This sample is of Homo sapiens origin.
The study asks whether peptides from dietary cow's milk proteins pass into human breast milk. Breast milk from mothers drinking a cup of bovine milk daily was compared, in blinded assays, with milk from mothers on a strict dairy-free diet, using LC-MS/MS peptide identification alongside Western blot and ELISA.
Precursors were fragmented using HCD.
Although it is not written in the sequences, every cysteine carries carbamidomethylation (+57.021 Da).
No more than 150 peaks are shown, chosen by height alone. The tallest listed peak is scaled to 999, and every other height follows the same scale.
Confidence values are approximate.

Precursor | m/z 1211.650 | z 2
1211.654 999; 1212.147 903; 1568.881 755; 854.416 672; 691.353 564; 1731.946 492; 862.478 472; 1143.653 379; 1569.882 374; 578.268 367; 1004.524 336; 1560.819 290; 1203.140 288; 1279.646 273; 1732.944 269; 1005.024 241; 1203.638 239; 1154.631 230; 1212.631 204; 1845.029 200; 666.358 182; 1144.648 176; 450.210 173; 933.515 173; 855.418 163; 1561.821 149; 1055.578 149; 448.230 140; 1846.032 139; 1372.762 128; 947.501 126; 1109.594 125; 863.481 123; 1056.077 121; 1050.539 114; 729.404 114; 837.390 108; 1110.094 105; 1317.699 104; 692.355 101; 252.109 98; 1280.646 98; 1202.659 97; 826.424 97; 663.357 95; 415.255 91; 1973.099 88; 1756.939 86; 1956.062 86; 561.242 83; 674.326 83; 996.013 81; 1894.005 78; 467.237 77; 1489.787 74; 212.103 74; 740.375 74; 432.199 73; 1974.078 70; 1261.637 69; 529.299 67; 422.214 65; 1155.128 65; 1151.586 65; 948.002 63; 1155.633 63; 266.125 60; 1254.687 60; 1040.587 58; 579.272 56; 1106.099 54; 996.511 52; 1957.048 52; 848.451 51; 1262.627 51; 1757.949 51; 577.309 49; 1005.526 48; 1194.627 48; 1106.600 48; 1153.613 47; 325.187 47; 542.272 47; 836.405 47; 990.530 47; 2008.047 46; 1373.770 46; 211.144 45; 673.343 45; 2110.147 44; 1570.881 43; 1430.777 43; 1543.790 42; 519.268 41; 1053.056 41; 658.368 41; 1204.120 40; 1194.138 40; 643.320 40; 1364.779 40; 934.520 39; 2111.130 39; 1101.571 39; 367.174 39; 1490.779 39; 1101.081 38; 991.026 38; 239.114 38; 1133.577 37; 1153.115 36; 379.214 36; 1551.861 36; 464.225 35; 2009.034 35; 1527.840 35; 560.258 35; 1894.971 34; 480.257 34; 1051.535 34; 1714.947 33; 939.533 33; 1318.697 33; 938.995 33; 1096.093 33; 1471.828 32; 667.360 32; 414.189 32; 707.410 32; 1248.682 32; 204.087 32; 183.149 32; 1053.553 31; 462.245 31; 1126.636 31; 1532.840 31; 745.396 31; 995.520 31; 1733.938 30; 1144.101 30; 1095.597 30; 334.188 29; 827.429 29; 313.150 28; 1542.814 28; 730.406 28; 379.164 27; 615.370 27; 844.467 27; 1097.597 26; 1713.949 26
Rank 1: NPTHQIYPVTQPLAPVHNPISV - 99%
Modified residues: none
Formula: C111H172N30O31
Theoretical neutral mass: 2421.2805 Da
Cleavages seen: 19 of 21
From protein: Beta-casein (CSN2, P05814)
Location: 205-226
Order not fixed by the main ion series: P12-L13, P15-V16
Fragment assignments:
internal-PL-CO	183.15
internal-PL	211.14
b2	212.10
internal-TH	239.11
internal-HN	252.11
internal-HQ	266.13
b3	313.15
internal-NPI	325.19
internal-PVH	334.19
internal-THQ	367.17
y4	415.26
a4	422.21
b4-H2O	432.20
internal-PVHN	448.23
b4	450.21
internal-HNPI	462.25
internal-PTHQ	464.23
internal-THQI	480.26
y5	529.30
internal-HQIY	542.27
b5-H2O	560.26
b5-NH3	561.24
internal-PTHQI	577.31
b5	578.27
b5+i	579.27
internal-PVHNPI	658.37
a6	663.36
y6	666.36
y6+i	667.36
b6-H2O	673.34
b6-NH3	674.33
b6	691.35
b6+i	692.36
internal-PTHQIY	740.38
b13²⁺	745.40
a7	826.42
a7+i	827.43
b7-H2O	836.41
b7-NH3	837.39
y8-H2O	844.47
b7	854.42
b7+i	855.42
y8	862.48
y8+i	863.48
y9	933.52
y9+i	934.52
b17-NH3²⁺	939.00
b17²⁺	947.50
b17²⁺+i	948.00
b18-H2O²⁺	995.52
b18-NH3²⁺	996.01
b18-NH3²⁺+i	996.51
b18²⁺	1004.52
b18²⁺+i	1005.02
b18²⁺+2i	1005.53
b9	1050.54
b9+i	1051.54
b19²⁺	1053.06
b19²⁺+i	1053.55
y19²⁺	1055.58
y19²⁺+i	1056.08
b20-NH3²⁺	1101.08
y20²⁺	1106.10
y20²⁺+i	1106.60
b20²⁺	1109.59
b20²⁺+i	1110.09
y11-NH3	1126.64
b10-H2O	1133.58
y11	1143.65
b21-H2O²⁺	1144.10
y11+i	1144.65
b10	1151.59
b21²⁺	1153.12
b21²⁺+i	1153.61
y21²⁺	1154.63
y21²⁺+i	1155.13
y21²⁺+2i	1155.63
p-NH3²⁺	1203.14
p-NH3²⁺+i	1203.64
p²⁺	1211.65
p²⁺+i	1212.15
y12-NH3	1254.69
b11-H2O	1261.64
b11	1279.65
b11+i	1280.65
y13	1372.76
y13+i	1373.77
y14	1471.83
b13	1489.79
b13+i	1490.78
b14-H2O	1542.81
b14-NH3	1543.79
y15-NH3	1551.86
b14	1560.82
b14+i	1561.82
y15	1568.88
y15+i	1569.88
y15+2i	1570.88
y16-H2O	1713.95
y16-H2O+i	1714.95
y16	1731.95
y16+i	1732.94
y16+2i	1733.94
b16	1756.94
b16+i	1757.95
y17	1845.03
y17+i	1846.03
b17	1894.01
y18-NH3	1956.06
y18	1973.10
b18	2008.05
b18+i	2009.03
y19	2110.15